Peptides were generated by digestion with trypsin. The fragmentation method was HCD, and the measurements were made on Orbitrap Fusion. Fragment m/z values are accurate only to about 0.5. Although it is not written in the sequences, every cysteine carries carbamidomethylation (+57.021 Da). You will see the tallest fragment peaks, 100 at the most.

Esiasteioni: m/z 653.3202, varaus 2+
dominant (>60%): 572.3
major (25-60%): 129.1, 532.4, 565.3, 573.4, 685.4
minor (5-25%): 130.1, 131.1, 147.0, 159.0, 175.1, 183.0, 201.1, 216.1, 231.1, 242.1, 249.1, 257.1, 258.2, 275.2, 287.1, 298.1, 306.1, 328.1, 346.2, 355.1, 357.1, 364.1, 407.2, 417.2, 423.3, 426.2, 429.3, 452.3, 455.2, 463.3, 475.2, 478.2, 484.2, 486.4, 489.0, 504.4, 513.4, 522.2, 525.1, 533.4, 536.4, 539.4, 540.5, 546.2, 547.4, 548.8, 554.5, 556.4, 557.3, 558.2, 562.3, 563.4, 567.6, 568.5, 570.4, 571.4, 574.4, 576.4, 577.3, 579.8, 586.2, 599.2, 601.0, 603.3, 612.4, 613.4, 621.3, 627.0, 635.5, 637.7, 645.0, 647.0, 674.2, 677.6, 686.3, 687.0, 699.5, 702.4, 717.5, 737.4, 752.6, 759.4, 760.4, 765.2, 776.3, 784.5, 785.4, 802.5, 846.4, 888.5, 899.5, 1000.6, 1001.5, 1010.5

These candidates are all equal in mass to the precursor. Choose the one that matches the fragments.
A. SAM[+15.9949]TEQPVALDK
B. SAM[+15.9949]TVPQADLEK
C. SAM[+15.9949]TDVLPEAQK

C fits best.

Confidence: 99%
Ion assignments:
129.1 y1-H2O
147.0 y1
159.0 b2
257.1 y2-H2O
275.2 y2
306.1 b3
346.2 y3
407.2 b4
522.2 b5
572.3 y5
573.4 y5 13C
603.3 b6-H2O
621.3 b6
685.4 y6
784.5 y7
785.4 y7 13C
899.5 y8
1000.6 y9
1001.5 y9 13C